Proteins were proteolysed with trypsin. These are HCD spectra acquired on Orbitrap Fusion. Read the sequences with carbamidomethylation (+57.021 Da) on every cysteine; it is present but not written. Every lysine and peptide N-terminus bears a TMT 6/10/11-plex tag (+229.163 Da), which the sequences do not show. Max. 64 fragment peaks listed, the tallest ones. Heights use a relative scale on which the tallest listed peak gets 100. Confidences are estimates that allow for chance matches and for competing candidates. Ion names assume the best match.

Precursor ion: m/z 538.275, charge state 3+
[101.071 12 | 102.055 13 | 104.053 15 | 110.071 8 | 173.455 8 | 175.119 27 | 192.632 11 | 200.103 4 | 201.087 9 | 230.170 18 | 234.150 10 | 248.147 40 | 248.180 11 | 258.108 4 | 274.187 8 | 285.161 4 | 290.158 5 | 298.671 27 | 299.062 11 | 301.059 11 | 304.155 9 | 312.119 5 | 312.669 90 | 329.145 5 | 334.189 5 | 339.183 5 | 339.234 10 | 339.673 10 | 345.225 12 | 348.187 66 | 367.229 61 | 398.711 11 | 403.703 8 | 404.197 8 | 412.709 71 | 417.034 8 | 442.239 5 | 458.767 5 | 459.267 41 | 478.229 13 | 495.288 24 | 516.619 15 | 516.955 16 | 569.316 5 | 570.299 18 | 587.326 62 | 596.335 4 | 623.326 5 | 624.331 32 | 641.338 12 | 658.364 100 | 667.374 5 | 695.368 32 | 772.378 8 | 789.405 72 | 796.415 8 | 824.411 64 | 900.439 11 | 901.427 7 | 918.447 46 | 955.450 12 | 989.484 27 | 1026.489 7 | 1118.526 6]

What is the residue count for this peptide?
Residue count: 12.

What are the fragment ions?
imm. Q = 101.071 | imm. E = 102.055 | imm. M = 104.053 | imm. H = 110.071 | y1 = 175.119 | internal AQ = 200.103 | internal EA = 201.087 | tag ion = 230.170 | b2 2+ = 248.147 | internal QE = 258.108 | y2 = 274.187 | b3-NH3 2+ = 304.155 | b3 2+ = 312.669 | internal QEA = 329.145 | b4-H2O 2+ = 339.183 | a1 = 339.234 | b4-NH3 2+ = 339.673 | y3 = 345.225 | b4 2+ = 348.187 | b1 = 367.229 | b5-H2O 2+ = 403.703 | b5-NH3 2+ = 404.197 | b5 2+ = 412.709 | y4-NH3 = 442.239 | y4 = 459.267 | b6 2+ = 478.229 | b2 = 495.288 | y5-NH3 = 570.299 | y5 = 587.326 | a3 = 596.335 | b3 = 624.331 | y6-NH3 = 641.338 | y6 = 658.364 | a4 = 667.374 | b4 = 695.368 | y7-NH3 = 772.378 | y7 = 789.405 | a5 = 796.415 | b5 = 824.411 | y8-H2O = 900.439 | y8-NH3 = 901.427 | y8 = 918.447 | b6 = 955.450 | y9 = 989.484 | b7 = 1026.489 | y10 = 1118.526

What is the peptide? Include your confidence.
HQEAEMAQNAVR
Chance of being right: 99%
Alternative assignments: none

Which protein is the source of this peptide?
Catenin beta-1 (CTNNB1, P35222), residues 475 to 486.

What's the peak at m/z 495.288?
At m/z 495.288 the ion is b2, which denotes the first 2 residues (HQ), charge 1+.